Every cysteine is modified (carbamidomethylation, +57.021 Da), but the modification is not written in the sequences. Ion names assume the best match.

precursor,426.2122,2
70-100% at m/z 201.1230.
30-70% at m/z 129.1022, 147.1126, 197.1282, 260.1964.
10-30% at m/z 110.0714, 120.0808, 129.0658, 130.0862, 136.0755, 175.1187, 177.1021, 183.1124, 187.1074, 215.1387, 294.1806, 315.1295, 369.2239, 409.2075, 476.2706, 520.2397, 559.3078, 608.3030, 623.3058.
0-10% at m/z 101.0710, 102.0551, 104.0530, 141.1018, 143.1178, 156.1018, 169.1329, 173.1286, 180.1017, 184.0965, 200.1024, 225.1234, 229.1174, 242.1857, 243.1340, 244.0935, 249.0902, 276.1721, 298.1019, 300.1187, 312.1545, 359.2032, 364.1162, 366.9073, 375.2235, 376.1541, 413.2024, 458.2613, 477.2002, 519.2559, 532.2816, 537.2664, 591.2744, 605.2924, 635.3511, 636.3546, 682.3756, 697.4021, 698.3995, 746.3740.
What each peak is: 201.12 [a(2)]; 129.10 [y(1)-18]; 260.20 [y(2)]; 147.11 [y(1)]; 623.31 [y(5)]; 559.31 [y(5)-64]; 130.09 [y(1)-17]; 476.27 [y(4)]; 364.12 [internal-M(+15.99)TD]; 229.12 [b(2)]; 375.22 [y(3)]; 312.15 [y(5)^2+]; 605.29 [y(5)-18]; 242.19 [y(2)-18]; 413.20 [b(4)-64]; 458.26 [y(4)-18]; 477.20 [b(4)]; 376.15 [b(3)]; 104.05 [Imm-M]
Candidate sequences:
1. DLM(+15.99)TDLK [very strong, 99%]
Error: -0.9 ppm; Backbone bonds with an ion: 5 of 6; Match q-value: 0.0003; Measured neutral mass: 850.410 Da; Order not shown by the fragments: D1-L2

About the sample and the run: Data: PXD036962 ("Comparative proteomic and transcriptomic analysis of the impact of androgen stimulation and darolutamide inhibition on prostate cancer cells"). The sample comes from Homo sapiens. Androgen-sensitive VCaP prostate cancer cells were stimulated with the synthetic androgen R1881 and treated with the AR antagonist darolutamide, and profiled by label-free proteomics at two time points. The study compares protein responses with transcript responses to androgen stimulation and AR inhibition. The sample: strain: VCaP; material: prostate cancer cell line. Peptides were generated by digestion with trypsin. Measured on Q Exactive Plus (HCD).